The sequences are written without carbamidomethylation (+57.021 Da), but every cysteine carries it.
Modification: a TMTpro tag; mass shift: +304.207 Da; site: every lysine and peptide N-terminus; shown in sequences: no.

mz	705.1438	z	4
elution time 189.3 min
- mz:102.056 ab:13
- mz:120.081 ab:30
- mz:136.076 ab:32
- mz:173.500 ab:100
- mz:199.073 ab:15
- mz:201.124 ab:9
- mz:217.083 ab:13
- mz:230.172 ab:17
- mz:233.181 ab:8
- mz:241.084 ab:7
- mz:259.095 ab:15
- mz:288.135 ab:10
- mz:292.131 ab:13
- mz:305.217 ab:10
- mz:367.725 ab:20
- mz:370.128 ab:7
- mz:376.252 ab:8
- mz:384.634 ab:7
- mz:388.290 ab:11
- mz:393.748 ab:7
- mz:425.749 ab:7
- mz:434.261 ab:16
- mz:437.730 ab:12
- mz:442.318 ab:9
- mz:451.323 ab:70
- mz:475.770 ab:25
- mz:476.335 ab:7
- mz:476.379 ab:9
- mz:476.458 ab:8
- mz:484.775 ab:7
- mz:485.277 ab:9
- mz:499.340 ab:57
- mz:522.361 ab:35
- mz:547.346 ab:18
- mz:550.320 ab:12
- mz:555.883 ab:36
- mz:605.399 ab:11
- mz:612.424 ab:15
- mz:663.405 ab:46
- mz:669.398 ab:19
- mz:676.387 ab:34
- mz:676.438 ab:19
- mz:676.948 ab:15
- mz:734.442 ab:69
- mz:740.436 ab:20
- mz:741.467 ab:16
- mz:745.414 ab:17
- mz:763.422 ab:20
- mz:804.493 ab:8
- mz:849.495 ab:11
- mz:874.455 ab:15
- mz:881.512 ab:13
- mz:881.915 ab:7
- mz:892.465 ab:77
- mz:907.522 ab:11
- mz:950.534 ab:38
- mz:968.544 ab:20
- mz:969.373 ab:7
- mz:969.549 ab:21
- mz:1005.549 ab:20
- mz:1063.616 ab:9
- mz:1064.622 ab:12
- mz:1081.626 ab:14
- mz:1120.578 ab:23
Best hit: EIESEIDSEEELINKK (0.99)
Formula: C104[13C]21H208N22[15N]6O43
Calculated mass: 2816.5477 Da
Mass error: -0.6 ppm
Share of listed intensity explained: 37%
Cleavages seen: 14 of 15
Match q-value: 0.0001
From protein: DNA replication licensing factor MCM6 (Mcm6, P97311)
Position in protein: 755-770
Protein's organism: Mus musculus
Neutral mass: 2816.546 Da
Identified fragments:
| m/z | ion |
|---|---|
| 102.056 | E immonium |
| 305.217 | cleaved tag |
| 434.261 | b1 |
| 442.318 | y2²⁺ |
| 451.323 | y1 |
| 499.340 | y3²⁺ |
| 547.346 | b2 |
| 555.883 | y4²⁺ |
| 612.424 | y5²⁺ |
| 676.387 | b3 |
| 676.948 | y6²⁺ |
| 741.467 | y7²⁺ |
| 745.414 | b4-H2O |
| 763.422 | b4 |
| 874.455 | b5-H2O |
| 892.465 | b5 |
| 1005.549 | b6 |
| 1120.578 | b7 |
Probable co-eluting peptide: STGLAFSLYQAM(ox)AK [z=3] - y2 522.361, b3 550.320, b4 663.405, y3 669.398, b5 734.442, y4 740.436, b6 881.512, b7 968.544, b8 1081.626

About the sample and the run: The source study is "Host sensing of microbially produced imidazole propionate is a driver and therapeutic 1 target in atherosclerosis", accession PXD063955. In terms of species, the sample is from Mus musculus. Protein digestion was performed with trypsin. Measured on Orbitrap Fusion (HCD).